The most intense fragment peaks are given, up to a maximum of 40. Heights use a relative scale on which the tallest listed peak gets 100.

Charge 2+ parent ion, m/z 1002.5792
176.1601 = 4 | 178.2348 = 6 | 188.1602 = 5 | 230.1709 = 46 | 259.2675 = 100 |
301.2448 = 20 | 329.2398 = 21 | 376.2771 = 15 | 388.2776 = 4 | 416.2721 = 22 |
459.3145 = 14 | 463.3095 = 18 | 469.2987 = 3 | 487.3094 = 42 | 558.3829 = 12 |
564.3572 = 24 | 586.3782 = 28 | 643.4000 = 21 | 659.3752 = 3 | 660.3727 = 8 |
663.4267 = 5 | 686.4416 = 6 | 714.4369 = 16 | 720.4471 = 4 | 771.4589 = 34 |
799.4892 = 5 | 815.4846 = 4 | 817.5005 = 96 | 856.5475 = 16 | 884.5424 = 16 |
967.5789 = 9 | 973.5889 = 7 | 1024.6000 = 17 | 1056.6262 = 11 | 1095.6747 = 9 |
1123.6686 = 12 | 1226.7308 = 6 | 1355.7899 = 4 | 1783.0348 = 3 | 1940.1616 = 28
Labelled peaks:
ion	m/z
y1 +K(tmt)	376.2771
y2 +S	463.3095
y3 +T	564.3572
y4 +V	663.4267
y5 +G	720.4471
y6 +P	817.5005
y8 +GV	973.5889
b1 +(tmt)-V	329.2398
b2 +S	416.2721
b3 +A	487.3094
b4 +V	586.3782
b5 +G	643.4000
b6 +A	714.4369
b7 +G	771.4589
b8 +I	884.5424
y6-H2O	799.4892
y9-CH4SO	1056.6262
y11-CH4SO	1226.7308
b3-H2O	469.2987
b9-CH4SO	967.5789
b10-CH4SO	1024.6000
b11-CH4SO	1123.6686
a1	301.2448
a2	388.2776
a3	459.3145
a4	558.3829
a6	686.4416
a8	856.5475
tag ion	230.1709
Sequence: (tmt)-VSAVGAGIM(ox)GVPGVTSK(tmt), 0.99
Mass error: -2.6 ppm
Share of listed intensity explained: 76%
Cleavages seen: 15 of 16

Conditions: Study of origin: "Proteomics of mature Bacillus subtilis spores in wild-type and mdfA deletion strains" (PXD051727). Taxonomy: Bacillus subtilis PY79. Recorded for this sample: strain: PY79; material: mature spores; extract: high pH reversed-phase peptide fraction; fraction: 7. Peptides were produced with trypsin as the protease. Instrument | Orbitrap Fusion.